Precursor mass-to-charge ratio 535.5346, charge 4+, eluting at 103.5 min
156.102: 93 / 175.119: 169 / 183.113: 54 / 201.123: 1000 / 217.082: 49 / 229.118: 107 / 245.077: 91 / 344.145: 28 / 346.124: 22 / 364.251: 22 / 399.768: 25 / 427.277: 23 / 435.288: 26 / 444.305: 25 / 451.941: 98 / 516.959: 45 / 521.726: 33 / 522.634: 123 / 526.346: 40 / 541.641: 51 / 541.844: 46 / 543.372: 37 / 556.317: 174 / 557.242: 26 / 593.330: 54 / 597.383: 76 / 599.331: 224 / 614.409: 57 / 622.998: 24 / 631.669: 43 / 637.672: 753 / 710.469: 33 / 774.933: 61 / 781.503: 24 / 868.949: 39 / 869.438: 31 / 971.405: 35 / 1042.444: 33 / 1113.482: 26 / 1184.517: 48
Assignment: DIDETPDRDAAAAALAVLRR
Confidence: very strong
Runners-up: n/a
Modifications: none; Chemical formula: C89H151N29O32; Mass error: +0.6 ppm; Backbone bonds with an ion: 13 of 19; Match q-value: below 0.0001; Protein: GTP cyclohydrolase FolE2 (folE2, Q5LTR1); Residues whose order the peaks leave open: D1-I2, P6-D7, R8-D9, L18-R19
Interpreted peaks: 201.123 (a2); 637.672 (y18³⁺); 599.331 (y17³⁺); 556.317 (y16³⁺); 175.119 (y1); 522.634 (y15³⁺); 229.118 (b2); 451.941 (y13³⁺); 245.077 (internal DE); 597.383 (y5-NH3); 774.933 (y15-NH3²⁺); 614.409 (y5); 217.082 (internal DE-CO); 541.844 (y11²⁺); 526.346 (y4-NH3); 543.372 (y4); 710.469 (y6-NH3); 344.145 (b3); 435.288 (y8²⁺); 444.305 (y3); 399.768 (y7²⁺); 781.503 (y7-NH3); 427.277 (y3-NH3); 364.251 (y6²⁺); 346.124 (internal DET)

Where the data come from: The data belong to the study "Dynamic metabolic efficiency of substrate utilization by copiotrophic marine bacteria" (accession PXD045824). The study covers Alteromonas macleodii and Ruegeria pomeroyi DSS-3. Conditions of this sample: strain: DSS-3; material: cells; medium: glucose + acetate. Enzyme used for proteolysis: trypsin. The spectra were recorded on Orbitrap Fusion.